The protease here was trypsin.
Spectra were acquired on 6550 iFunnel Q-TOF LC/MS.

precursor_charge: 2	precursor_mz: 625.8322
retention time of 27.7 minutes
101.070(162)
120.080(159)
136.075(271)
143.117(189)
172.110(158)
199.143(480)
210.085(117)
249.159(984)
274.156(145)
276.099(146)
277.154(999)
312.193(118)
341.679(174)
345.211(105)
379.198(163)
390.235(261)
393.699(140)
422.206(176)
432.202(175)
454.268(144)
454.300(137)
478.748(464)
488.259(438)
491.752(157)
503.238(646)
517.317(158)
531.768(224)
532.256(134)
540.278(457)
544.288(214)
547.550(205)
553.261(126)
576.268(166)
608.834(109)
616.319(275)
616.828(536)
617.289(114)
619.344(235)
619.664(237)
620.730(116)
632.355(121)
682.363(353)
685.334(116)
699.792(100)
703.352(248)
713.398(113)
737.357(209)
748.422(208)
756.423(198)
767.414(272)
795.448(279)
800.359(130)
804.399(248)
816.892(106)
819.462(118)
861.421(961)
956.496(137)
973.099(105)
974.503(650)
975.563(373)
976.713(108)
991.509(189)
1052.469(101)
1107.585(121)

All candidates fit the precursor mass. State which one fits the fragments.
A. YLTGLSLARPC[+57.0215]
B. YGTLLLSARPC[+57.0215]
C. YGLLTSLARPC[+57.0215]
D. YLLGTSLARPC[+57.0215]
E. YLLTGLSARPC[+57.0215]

D
A count of matched b and y ions gives 10 for A, 7 for B, 9 for C, 13 for D and 11 for E.

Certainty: 99%
Peak labels: 277.154 is b2 | 249.159 is a2 | 861.421 is y8 | 974.503 is y9 | 503.238 is y4 | 616.828 is p-H2O(2+) | 478.748 is y9-H2O(2+) | 975.563 is b9 | 616.319 is y5 | 136.075 is Y immonium | 390.235 is b3 | 703.352 is y6 | 804.399 is y7 | 748.422 is b7 | 422.206 is y8-H2O(2+) | 432.202 is y3 | 276.099 is y2 | 393.699 is y7-H2O(2+) | 956.496 is y9-H2O | 819.462 is b8 | 685.334 is y6-H2O